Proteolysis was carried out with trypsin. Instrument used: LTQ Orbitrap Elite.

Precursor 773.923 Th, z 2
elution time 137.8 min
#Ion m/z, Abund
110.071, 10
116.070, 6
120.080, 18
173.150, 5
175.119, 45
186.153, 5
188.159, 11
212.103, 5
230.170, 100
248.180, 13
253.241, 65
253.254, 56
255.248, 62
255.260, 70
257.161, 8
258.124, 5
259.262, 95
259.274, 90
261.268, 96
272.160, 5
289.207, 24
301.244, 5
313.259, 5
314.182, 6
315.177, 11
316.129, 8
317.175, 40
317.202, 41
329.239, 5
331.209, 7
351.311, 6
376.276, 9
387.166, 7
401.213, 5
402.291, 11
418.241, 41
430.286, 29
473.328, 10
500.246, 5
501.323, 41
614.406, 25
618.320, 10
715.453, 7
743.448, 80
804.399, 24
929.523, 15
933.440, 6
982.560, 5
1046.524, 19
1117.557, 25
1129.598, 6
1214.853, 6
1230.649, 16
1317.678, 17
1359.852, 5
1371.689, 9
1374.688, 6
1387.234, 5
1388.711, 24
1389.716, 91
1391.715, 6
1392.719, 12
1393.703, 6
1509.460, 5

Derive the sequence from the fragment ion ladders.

From precursor m/z 773.923 and charge 2+, the neutral mass comes to 1545.831 Da.

y ladder, read from the C-terminal end, beginning with water plus a proton (19.018):
y1 175.119: +156.101 = R
y(n) 331.209: +156.090 = a gap, perhaps R, or G + V
y(n) 418.241: +87.032 = S
y(n) 618.320: +200.079 = a gap, perhaps A + E
y(n) 804.399: +186.079 = W
y(n) 933.440: +129.041 = E
y(n) 1046.524: +113.084 = L/I
y(n) 1117.557: +71.033 = A
y(n) 1230.649: +113.092 = L/I
From the last y ion to the intact peptide (MH+): 316.19 = S with the terminal +229.16

b ions, from the N-terminus, starting at a proton (1.007):
b1 317.202: +316.195 = S with the terminal +229.16
b2 430.286: +113.084 = L/I
b3 501.323: +71.037 = A
b4 614.406: +113.083 = L/I
b5 743.448: +129.042 = E
b6 929.523: +186.075 = W
b8 1129.598: +200.075 = a gap, perhaps A + E

Together the steps give [TMT6plex]-SLALEW[200.075 Da]S[156.090 Da]R, with each open stretch written as its mass. L is written for L/I.

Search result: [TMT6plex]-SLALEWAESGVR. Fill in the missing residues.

200.075: AE, 200.080 by calculation
156.090: GV, 156.090 by calculation
The peptide's calculated mass is 1545.835 Da.

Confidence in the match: 0.99
Identified fragments: y1+ = 175.119, y3+ = 331.209, y4+ = 418.241, y6+ = 618.320, y7+ = 804.399, y8+ = 933.440, y9+ = 1046.524, y10+ = 1117.557, y11+ = 1230.649, b1+ = 317.202, b2+ = 430.286, b3+ = 501.323, b4+ = 614.406, b5+ = 743.448, b6+ = 929.523, b8+ = 1129.598, y2-NH3+ = 257.161, y3-NH3+ = 314.182, y4-NH3+ = 401.213, b7-H2O+ = 982.560, a1+ = 289.207, a2+ = 402.291, a3+ = 473.328, a5+ = 715.453, internal EWA = 387.166, internal ALEW = 500.246, tag ion = 230.170